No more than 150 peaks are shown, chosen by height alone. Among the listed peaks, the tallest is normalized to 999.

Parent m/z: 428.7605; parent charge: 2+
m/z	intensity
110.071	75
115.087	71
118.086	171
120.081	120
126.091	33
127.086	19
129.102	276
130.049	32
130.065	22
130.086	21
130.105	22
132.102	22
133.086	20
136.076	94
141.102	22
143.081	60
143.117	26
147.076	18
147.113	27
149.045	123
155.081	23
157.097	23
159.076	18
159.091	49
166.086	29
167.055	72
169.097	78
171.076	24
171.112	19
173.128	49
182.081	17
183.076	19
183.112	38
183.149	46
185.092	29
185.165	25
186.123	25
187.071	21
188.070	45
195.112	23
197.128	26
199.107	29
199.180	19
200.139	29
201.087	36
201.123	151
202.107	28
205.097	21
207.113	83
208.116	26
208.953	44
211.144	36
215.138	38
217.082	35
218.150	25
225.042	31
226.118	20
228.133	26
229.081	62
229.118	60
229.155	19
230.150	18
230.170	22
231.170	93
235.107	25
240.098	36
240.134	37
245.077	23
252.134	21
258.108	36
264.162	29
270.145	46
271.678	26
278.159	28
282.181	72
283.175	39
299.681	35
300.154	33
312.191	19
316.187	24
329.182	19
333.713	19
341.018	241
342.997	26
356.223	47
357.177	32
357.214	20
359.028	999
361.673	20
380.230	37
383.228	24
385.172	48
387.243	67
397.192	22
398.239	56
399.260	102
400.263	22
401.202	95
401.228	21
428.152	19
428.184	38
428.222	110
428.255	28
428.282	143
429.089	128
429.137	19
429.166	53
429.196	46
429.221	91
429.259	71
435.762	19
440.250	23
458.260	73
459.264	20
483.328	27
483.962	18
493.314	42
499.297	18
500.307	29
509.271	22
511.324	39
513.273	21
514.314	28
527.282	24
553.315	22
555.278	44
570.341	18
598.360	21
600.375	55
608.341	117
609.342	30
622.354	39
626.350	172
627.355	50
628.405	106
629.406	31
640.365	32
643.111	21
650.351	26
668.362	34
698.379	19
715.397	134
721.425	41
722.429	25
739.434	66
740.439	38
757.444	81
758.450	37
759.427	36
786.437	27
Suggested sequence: VEKTPALV
Probability correct: 99%
Modifications: none
Chemical formula: C39H69N9O12
Share of listed intensity explained: 23%
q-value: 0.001
Fragment matches: [(118.086, "y(1) +V"), (231.170, "y(2) +L"), (399.260, "y(4) +PA"), (500.307, "y(5) +T"), (628.405, "y(6) +K"), (757.444, "y(7) +E"), (229.118, "b(2) +VE"), (357.214, "b(3) +K"), (458.260, "b(4) +T"), (278.159, "b(5)^2 +P"), (626.350, "b(6) +A"), (739.434, "b(7) +L"), (440.250, "b(4)-18"), (608.341, "b(6)-18"), (721.425, "b(7)-18"), (201.123, "a(2)"), (598.360, "a(6)"), (252.134, "int. TPA-18"), (270.145, "int. TPA"), (282.181, "int. PAL"), (383.228, "int. TPAL"), (398.239, "int. KTPA"), (400.263, "y(4) isotope"), (459.264, "b(4) isotope"), (609.342, "b(6)-18 isotope"), (627.355, "b(6) isotope"), (629.406, "y(6) isotope"), (722.429, "b(7)-18 isotope"), (740.439, "b(7) isotope"), (758.450, "y(7) isotope")]

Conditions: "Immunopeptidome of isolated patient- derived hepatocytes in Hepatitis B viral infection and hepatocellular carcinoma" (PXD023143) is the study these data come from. The biological source of the sample is Homo sapiens. Enzyme field: none; sample not digested. Data were collected with HCD fragmentation on Orbitrap Fusion Lumos.